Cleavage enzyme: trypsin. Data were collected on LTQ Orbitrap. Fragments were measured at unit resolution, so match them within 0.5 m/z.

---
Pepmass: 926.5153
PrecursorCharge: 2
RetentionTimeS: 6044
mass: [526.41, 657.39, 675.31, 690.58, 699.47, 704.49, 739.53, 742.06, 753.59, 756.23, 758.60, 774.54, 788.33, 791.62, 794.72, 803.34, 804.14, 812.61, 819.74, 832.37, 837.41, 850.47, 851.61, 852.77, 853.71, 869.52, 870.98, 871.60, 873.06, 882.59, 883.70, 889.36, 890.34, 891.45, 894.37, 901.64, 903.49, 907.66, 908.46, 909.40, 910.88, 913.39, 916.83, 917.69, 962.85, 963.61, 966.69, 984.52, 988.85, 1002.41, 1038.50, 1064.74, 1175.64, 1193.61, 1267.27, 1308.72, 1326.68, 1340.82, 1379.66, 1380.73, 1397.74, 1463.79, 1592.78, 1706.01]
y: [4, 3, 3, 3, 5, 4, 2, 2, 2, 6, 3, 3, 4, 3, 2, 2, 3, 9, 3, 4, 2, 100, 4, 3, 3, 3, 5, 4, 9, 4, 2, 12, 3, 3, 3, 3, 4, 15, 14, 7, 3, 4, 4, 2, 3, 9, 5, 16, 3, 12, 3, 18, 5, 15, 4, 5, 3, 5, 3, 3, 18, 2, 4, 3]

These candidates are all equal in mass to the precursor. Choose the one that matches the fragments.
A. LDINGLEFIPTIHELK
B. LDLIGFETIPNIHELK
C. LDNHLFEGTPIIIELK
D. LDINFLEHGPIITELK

B, that is, LDLIGFETIPNIHELK. Counting the matched b and y ions gives 10 for A, 20 for B, 6 for C and 8 for D.

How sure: 0.99
Assigned peaks: y7 850.47 | y12 1397.74 | y9 1064.74 | b9-H2O 984.52 | y10 1193.61 | b9 1002.41 | b8 889.36 | y8 963.61 | y14²⁺ 812.61 | y11 1340.82 | y10-H2O 1175.64 | y12²⁺ 699.47 | b12-H2O 1308.72 | y4 526.41 | b8-H2O 871.60 | b14 1592.78 | y7 M+1 851.61 | b7 788.33 | y12-H2O 1379.66 | b15 1706.01 | b8 M+1 890.34 | b12 1326.68 | y6 753.59 | b13 1463.79